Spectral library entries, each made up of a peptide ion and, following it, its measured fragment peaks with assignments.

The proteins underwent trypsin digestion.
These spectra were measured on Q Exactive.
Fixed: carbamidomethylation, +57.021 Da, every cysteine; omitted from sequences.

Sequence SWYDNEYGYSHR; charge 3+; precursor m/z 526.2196
155.0811	12	?
159.0916	24	W immonium
169.0757	8	?
169.1334	45	?
170.0597	10	?
175.1189	41	y1
178.0531	9	?
187.0866	38	?
197.1283	14	?
207.1127	5	?
210.0253	5	?
217.1364	12	?
219.1484	4	?
225.0986	11	?
226.0818	5	?
226.1188	23	?
226.1541	19	?
230.0760	9	?
233.0917	8	?
237.1230	31	?
240.1343	4	?
244.0925	3	?
246.1236	46	a2
251.1019	8	?
251.1500	14	?
263.1404	18	?
265.1182	21	?
274.1188	20	b2
278.1219	3	?
279.0967	11	?
281.9598	3	?
283.1393	2	?
283.1750	9	?
295.1503	4	y2-NH3
296.1588	2	?
297.1913	4	?
300.0352	2	?
306.4131	2	?
312.1773	14	y2
313.4586	2	?
325.1909	2	?
341.1851	2	?
342.0919	3	?
350.0694	2	?
359.1206	4	internal DNE
360.1284	1	?
364.2315	4	?
365.1751	4	?
365.1981	4	?
373.2036	2	?
382.1842	3	y3-NH3
399.2105	36	y3
436.2265	5	?
459.1520	5	?
467.2604	21	?
477.1591	3	?
498.2773	13	?
508.2616	3	?
563.2799	4	?
606.3593	3	?
619.2938	100	y5
629.3185	17	?
632.3396	5	?
651.6926	4	?
729.3923	58	?
737.3990	4	?
782.3508	67	y6
785.4095	4	?
806.4171	22	?
824.4230	4	?
894.3927	5	?
905.5162	5	?
911.4030	4	y7
1025.4231	4	?
1026.4458	5	?
1140.4663	6	y9
1360.2534	5	?
Assignment confidence: 0.99